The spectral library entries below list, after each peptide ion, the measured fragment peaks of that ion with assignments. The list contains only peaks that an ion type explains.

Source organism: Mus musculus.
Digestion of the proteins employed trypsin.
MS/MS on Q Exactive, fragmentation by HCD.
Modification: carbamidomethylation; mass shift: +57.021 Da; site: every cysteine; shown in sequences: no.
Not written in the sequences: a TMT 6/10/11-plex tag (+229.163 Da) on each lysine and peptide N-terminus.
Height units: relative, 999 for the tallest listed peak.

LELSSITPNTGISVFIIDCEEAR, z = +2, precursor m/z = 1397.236
120.0812 146 imm F
158.0924 77 y1-NH3
175.1189 190 y1
184.1080 31 internal-PN-CO
212.1031 72 internal-PN
230.1701 999 cleaved tag
246.1556 177 y2
313.1511 27 internal-TPN
315.2591 260 a1
343.2542 350 b1
370.1727 31 internal-PNTG
375.1982 73 y3
444.3020 162 a2
472.2965 726 b2
557.3879 64 a3
585.3811 245 b3
644.4167 34 a4
647.2475 33 y5-NH3
654.4031 34 b4-H2O
664.2714 316 y5
672.4128 270 b4
731.4455 124 a5
741.4326 255 b5-H2O
759.4456 221 b5
779.2960 31 y6
844.5299 39 a6
854.5192 135 b6-H2O
872.5310 160 b6
892.3774 33 y7
955.5609 97 b7-H2O
973.5772 148 b7
1152.5425 30 y9
Confidence in the match: 99%

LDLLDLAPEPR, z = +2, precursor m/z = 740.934
102.0553 40 imm E
112.0874 53 imm R-NH3
158.0924 168 y1-NH3
175.1190 517 y1
227.1021 50 internal-PE
230.1703 999 cleaved tag
254.1610 55 y2-H2O
255.1450 311 y2-NH3
272.1716 969 y2
315.2596 62 a1
343.2534 192 b1
458.2810 530 b2
481.2408 50 y4-NH3
498.2690 35 y4
571.3658 192 b3
682.3878 371 y6
684.4485 61 b4
799.4766 417 b5
912.5598 132 b6
983.5947 131 b7
1138.6128 40 y10
Confidence in the match: 99%